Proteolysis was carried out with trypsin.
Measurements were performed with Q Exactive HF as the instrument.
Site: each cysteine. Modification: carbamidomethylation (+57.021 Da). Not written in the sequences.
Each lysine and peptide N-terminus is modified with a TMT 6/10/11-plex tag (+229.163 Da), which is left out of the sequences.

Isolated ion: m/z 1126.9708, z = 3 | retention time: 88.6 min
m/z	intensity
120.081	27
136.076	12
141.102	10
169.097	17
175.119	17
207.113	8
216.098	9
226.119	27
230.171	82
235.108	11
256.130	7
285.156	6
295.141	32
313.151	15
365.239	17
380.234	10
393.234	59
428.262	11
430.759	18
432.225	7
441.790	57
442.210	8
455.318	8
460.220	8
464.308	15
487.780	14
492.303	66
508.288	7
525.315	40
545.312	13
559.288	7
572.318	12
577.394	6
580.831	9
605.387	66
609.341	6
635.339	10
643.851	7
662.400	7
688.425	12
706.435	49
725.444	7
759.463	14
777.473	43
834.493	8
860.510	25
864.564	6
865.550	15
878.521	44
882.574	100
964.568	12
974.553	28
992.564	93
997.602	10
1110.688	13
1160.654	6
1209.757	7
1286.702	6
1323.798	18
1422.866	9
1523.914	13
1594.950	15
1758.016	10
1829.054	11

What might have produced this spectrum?
YVITATNPAGSFVAYATVNVLDKPGPVR (near certain)

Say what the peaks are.
y(6) 882.57, b(7) 992.56, cleaved tag 230.17, b(2) 492.30, b(3) 605.39, b(1) 393.23, y(6)^2 441.79, b(4) 706.44, b(6) 878.52, b(5) 777.47, y(5) 525.32, internal TNP-H2O 295.14, b(7)-H2O 974.55, immonium F 120.08, internal PAG 226.12, b(6)-H2O 860.51, y(10) 1323.80, internal PA 169.10, a(1) 365.24, y(1) 175.12, internal TNP 313.15, y(13) 1594.95, a(2) 464.31, y(6)-NH3 865.55, b(5)-H2O 759.46, y(12) 1523.91, y(8) 1110.69, b(4)-H2O 688.43, immonium Y 136.08, y(16)^2 964.57, y(4) 428.26, internal SF 235.11, y(15) 1829.05, y(14) 1758.02, y(7) 997.60, internal PA-CO 141.10, internal TN 216.10, y(11) 1422.87, internal KP 455.32, internal SF-CO 207.11, internal PAGSF 460.22, y(10)^2 662.40, y(5)-NH3 508.29, internal PAGSFV 559.29, y(9) 1209.76, b(9) 1160.65, b(11)-H2O 1286.70, a(3) 577.39

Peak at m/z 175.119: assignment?
It is y(1) at m/z 175.119: the last residue (R), charge 1+.

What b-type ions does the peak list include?
b1, b2, b3, b4, b5, b6, b7 and b9.

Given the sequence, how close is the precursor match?
The expected m/z is 1126.9657, making the error +4.5 ppm.

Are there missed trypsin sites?
Missed cleavages: none.